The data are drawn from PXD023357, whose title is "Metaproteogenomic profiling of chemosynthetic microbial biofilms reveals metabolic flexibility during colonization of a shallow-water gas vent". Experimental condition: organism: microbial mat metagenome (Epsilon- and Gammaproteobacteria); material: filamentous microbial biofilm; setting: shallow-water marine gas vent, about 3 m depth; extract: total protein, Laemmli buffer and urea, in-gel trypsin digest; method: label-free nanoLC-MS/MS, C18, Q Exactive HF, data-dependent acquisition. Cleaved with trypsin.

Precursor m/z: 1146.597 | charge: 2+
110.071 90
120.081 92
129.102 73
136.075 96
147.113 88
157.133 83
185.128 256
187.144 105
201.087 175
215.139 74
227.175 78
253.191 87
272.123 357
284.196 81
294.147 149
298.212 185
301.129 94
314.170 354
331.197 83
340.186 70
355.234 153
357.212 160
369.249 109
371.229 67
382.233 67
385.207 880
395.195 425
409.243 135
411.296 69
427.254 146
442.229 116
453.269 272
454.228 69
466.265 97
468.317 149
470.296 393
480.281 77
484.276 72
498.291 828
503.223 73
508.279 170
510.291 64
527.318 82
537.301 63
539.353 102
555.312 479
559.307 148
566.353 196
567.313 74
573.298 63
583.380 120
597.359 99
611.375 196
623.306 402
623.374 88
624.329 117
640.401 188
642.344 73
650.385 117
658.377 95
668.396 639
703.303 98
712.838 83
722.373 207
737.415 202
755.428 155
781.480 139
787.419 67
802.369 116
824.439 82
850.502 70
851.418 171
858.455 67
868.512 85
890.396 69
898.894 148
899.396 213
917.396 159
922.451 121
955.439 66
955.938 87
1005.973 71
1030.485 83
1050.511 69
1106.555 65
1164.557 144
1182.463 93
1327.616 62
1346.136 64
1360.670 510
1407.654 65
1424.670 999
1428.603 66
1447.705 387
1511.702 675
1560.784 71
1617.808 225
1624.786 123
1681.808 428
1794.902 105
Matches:
1) VAE[Methyl]ALLGLSPYNQAEVDITM[Oxidation]K (tentative)
Peak labels: 129.102 -> y1-H2O+, 136.075 -> imm. Y, 147.113 -> y1+, 157.133 -> AL-CO internal, 185.128 -> AL internal, 187.144 -> IT-CO internal, 201.087 -> AE internal, 215.139 -> IT internal, 227.175 -> LL internal, 284.196 -> LLG internal, 294.147 -> y2+, 298.212 -> ALL internal, 314.170 -> b3+, 331.197 -> y3-CH4SO+, 355.234 -> ALLG internal, 357.212 -> a4+, 371.229 -> LGLS internal, 385.207 -> b4+, 395.195 -> y3+, 470.296 -> a5+, 480.281 -> b5-H2O+, 498.291 -> b5+, 503.223 -> PYNQ internal, 508.279 -> y4+, 559.307 -> y5-CH4SO+, 583.380 -> a6+, 611.375 -> b6+, 623.306 -> y5+, 640.401 -> a7+, 650.385 -> b7-H2O+, 658.377 -> y6-CH4SO+, 668.396 -> b7+, 703.303 -> PYNQAE internal, 712.838 -> y12++, 722.373 -> y6+, 781.480 -> b8+, 787.419 -> y7-CH4SO+, 850.502 -> b9-H2O+, 851.418 -> y7+, 858.455 -> y8-CH4SO+, 868.512 -> b9+, 922.451 -> y8+, 1050.511 -> y9+, 1164.557 -> y10+, 1327.616 -> y11+, 1360.670 -> y12-CH4SO+, 1407.654 -> y12-NH3+, 1424.670 -> y12+, 1447.705 -> y13-CH4SO+, 1511.702 -> y13+, 1560.784 -> y14-CH4SO+, 1617.808 -> y15-CH4SO+, 1624.786 -> y14+, 1681.808 -> y15+, 1794.902 -> y16+